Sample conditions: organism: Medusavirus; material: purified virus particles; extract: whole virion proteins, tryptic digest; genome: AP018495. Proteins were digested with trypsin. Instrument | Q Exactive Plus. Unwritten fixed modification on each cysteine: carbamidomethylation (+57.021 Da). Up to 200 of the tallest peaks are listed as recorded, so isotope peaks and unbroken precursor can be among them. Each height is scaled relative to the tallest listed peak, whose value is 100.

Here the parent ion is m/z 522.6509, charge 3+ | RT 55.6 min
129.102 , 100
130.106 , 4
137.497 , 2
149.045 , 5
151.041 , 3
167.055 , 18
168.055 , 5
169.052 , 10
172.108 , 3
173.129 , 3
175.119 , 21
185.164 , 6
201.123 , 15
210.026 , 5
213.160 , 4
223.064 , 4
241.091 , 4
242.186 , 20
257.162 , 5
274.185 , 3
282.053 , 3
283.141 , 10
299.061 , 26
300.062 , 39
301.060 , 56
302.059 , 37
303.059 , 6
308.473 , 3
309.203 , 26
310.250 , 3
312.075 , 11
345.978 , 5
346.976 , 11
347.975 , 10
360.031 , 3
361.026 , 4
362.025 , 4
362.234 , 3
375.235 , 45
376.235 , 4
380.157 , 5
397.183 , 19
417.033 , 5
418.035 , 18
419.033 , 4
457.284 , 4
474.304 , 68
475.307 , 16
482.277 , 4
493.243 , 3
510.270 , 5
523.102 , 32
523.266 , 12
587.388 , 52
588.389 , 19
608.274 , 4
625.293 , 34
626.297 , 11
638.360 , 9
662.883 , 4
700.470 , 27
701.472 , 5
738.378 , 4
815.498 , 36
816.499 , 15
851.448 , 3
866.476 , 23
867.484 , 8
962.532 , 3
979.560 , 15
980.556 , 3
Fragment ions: [(175.119, "y1 +R"), (274.185, "y2 +V"), (375.235, "y3 +T"), (474.304, "y4 +V"), (587.388, "y5 +L"), (700.470, "y6 +I"), (815.498, "y7 +D"), (662.883, "y12++"), (242.186, "b2 +LK"), (638.360, "b6"), (866.476, "b8 +ID"), (979.560, "b9 +I"), (257.162, "y2-NH3"), (962.532, "b9-NH3"), (283.141, "int PGQ"), (397.183, "int PGQN"), (510.270, "int PGQNI"), (625.293, "int PGQNID"), (376.235, "y3 iso1"), (475.307, "y4 iso1"), (588.389, "y5 iso1"), (626.297, "int PGQNID iso1"), (701.472, "y6 iso1"), (816.499, "y7 iso1"), (867.484, "b8 iso1"), (980.556, "b9 iso1")]
Sequences that fit:
* LKPGQNIDILVTVR (very strong)
Formula: C70H124N20O20
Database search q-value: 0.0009
Observed mass: 1564.931 Da